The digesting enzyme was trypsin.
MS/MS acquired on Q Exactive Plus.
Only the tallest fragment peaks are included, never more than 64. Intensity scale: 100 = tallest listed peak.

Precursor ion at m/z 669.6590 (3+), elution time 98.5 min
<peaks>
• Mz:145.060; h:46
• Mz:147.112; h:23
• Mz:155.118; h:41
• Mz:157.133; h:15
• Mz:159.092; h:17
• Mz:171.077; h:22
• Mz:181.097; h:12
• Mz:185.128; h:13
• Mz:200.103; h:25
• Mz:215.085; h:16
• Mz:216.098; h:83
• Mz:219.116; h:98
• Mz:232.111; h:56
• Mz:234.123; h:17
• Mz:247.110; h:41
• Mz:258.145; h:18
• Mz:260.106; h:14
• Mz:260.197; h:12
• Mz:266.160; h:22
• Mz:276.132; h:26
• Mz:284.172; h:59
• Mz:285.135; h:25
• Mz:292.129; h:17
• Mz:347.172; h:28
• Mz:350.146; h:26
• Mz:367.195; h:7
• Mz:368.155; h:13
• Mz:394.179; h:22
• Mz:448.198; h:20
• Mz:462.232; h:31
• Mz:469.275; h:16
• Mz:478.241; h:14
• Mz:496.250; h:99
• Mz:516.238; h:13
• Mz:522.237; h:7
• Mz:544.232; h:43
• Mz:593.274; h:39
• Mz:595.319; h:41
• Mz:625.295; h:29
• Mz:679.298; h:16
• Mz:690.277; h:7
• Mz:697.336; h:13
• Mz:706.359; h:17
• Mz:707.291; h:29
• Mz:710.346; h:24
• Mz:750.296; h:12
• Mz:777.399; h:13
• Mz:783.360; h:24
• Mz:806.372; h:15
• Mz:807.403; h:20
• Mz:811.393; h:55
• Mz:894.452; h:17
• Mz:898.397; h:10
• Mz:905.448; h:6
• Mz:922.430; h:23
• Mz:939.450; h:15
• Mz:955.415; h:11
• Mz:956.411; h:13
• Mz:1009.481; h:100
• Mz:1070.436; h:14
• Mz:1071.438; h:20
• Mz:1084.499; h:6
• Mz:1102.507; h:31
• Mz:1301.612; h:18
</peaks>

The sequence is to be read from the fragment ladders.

The precursor at m/z 669.6590, charge 3+, has a neutral mass of 2005.955 Da.

y-ion series, C-terminus onward, starting at 19.018 (water plus a proton):
y1 147.112: +128.094 = K
y2 284.172: +137.060 = H
y4 496.250: +212.078 = a gap that may be D + P (this step gives no order)
y5 595.319: +99.069 = V
y6 710.346: +115.027 = D
y7 811.393: +101.047 = T
y8 939.450: +128.057 = Q
y9 1102.507: +163.057 = Y
y11 1301.612: +199.105 = a gap that may be A + Q (this step gives no order)
From: last y ion; to: whole peptide (MH+); difference: 705.35 = a gap (residues unknown)

b ladder as read from the N-terminus, with a proton (1.007) as the base:
b2 247.110: +246.103 = a gap that may be M(+15.99) + V (this step gives no order)
b3 394.179: +147.069 = F
b4 522.237: +128.058 = Q
b5 593.274: +71.037 = A
b6 706.359: +113.085 = L/I
b7 777.399: +71.040 = A
b8 905.448: +128.049 = Q

The steps fix [246.103 Da]FQALAQYQTDV[212.078 Da]HK, where a mass stands for residues that they leave open. L = Leu or Ile.

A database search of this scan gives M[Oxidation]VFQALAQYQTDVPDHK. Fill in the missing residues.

246.103: M[Oxidation]V, 246.104 by calculation
212.078: PD, 212.080 by calculation
Whole peptide: calculated 2005.957 Da, measured 2005.955.

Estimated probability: 99%
Matched peaks: y1 at 147.112 | internal-AL-CO at 157.133 | internal-AL at 185.128 | y3^2+ at 200.103 | a2 at 219.116 | b2 at 247.110 | y2-H2O at 266.160 | internal-FQ at 276.132 | y2 at 284.172 | internal-QY at 292.129 | internal-FQA at 347.172 | internal-PDH at 350.146 | b3 at 394.179 | y4-H2O at 478.241 | y4 at 496.250 | b4 at 522.237 | b5 at 593.274 | y5 at 595.319 | b6 at 706.359 | y6 at 710.346 | b7 at 777.399 | y14^2+ at 807.403 | y7 at 811.393 | b8 at 905.448 | y8-NH3 at 922.430 | y8 at 939.450 | y9-H2O at 1084.499 | y9 at 1102.507 | y11 at 1301.612